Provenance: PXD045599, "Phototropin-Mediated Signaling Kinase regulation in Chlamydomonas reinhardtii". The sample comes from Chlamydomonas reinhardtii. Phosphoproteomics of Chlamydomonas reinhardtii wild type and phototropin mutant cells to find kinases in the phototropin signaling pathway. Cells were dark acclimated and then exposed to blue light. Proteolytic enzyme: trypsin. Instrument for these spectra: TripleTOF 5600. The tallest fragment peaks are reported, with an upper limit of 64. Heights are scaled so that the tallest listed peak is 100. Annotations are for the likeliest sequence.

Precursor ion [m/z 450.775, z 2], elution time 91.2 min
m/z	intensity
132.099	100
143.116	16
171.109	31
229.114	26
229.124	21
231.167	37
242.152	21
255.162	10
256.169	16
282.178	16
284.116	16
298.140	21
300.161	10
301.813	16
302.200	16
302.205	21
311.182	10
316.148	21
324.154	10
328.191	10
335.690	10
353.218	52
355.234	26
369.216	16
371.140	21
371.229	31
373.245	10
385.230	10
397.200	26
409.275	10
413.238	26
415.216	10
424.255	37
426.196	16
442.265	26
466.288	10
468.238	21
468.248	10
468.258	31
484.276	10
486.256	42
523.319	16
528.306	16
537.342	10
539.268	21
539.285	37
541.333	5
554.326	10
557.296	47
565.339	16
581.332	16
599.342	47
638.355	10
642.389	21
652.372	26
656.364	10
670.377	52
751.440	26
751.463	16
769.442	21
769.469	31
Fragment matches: y2 +VL = 231.167 | y3 +A = 302.205 | y4 +A = 373.245 | b3 +LDS = 316.148 | b4 +V = 415.216 | b5 +L = 528.306 | b6 +A = 599.342 | b7 +A = 670.377 | b8 +V = 769.442 | y4-H2O = 355.234 | b3-H2O = 298.140 | b6-H2O = 581.332 | b7-H2O = 652.372 | b8-H2O = 751.440 | p-NH3++ = 442.265 | int. SVLA = 371.229
Putative peptide: LDSVLAAVL [firm]
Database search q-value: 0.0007
From protein: Oxygen-evolving enhancer protein 3, chloroplastic (PSBQ, P12852)
Position in protein: 191-199
Observed mass: 899.535 Da